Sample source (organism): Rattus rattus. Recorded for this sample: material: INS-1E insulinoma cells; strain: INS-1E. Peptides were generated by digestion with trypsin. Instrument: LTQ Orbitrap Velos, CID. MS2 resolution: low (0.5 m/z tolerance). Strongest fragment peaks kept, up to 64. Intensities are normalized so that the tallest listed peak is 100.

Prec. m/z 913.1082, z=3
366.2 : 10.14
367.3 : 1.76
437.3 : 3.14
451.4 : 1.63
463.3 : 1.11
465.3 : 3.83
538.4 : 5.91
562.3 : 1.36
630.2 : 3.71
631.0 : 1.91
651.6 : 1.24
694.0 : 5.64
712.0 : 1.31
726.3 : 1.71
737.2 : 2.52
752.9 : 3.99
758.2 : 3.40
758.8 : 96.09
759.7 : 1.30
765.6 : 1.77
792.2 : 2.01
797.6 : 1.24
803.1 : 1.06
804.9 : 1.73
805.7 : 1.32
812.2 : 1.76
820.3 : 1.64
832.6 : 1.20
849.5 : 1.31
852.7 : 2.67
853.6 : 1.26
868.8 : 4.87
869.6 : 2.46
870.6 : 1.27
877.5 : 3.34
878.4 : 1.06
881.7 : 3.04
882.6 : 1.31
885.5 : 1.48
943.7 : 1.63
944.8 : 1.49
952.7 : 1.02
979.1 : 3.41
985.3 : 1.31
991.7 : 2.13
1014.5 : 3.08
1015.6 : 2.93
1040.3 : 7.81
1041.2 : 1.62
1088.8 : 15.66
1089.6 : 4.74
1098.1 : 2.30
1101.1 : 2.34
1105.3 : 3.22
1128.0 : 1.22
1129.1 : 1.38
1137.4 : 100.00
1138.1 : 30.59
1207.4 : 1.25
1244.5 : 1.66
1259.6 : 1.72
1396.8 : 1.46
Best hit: SYDVPPPPM(ox)EPDHPFYSNISK(itraq8)
Confidence: good, 90%
PTMs: oxidation on M9 and an iTRAQ 8-plex tag on K21; Elemental formula: C118[13C]7H181N28[15N]O38S; Monoisotopic mass: 2736.3048 Da; Precursor error: -0.7 ppm; Bond coverage: 7 of 20; Observed mass: 2736.303 Da
Peak identities: 1137.4 y17 2+ | 758.8 y17 3+ | 1088.8 y16 2+ | 366.2 b3 | 1040.3 y15 2+ | 538.4 y2 | 694.0 y15 3+ | 465.3 b4 | 437.3 a4 | 852.7 y5 | 991.7 y14 2+ | 367.3 b3 M+1 | 853.6 y5 M+1